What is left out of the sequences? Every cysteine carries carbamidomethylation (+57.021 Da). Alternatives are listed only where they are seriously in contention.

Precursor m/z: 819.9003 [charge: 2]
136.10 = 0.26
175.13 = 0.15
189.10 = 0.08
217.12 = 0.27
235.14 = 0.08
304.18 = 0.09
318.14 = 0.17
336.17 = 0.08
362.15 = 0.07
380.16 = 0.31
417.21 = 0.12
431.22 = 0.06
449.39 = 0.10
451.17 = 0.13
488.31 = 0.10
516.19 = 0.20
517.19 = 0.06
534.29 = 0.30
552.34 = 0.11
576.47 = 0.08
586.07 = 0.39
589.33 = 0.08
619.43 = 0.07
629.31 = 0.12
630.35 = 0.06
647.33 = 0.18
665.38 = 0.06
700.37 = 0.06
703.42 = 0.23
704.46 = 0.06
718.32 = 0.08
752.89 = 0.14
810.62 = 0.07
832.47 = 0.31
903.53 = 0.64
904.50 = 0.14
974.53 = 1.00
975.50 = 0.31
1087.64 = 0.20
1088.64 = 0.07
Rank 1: SEYATIAAENTALER (confidence 99%)
Modified residues: none
Elemental formula: C69H111N19O27
Calculated monoisotopic mass: 1637.7897 Da
Matched intensity: 81%
Backbone bonds with an ion: 13 of 14
Precursor neutral mass: 1637.786 Da
Peak annotations:
974.53: y9
903.53: y8
586.07: y11-H2O²⁺
832.47: y7
380.16: b3
975.50: y9 isotope
534.29: b5-H2O
217.12: b2
136.10: immonium Y
703.42: y6
1087.64: y10
647.33: b6-H2O
175.13: y1
904.50: y8 isotope
451.17: b4
417.21: y3
552.34: b5
488.31: y4
304.18: y2
589.33: y5
189.10: a2
718.32: b7-H2O
1088.64: y10 isotope
362.15: b3-H2O
665.38: b6
704.46: y6 isotope

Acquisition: Organisms in this study: Rhizobium sp. Leaf68 and Sphingomonas sp. Leaf257. Digestion of the proteins employed trypsin. The spectra come from Orbitrap Fusion, and fragmentation was by HCD. Expect fragment mass errors of up to 0.5 m/z.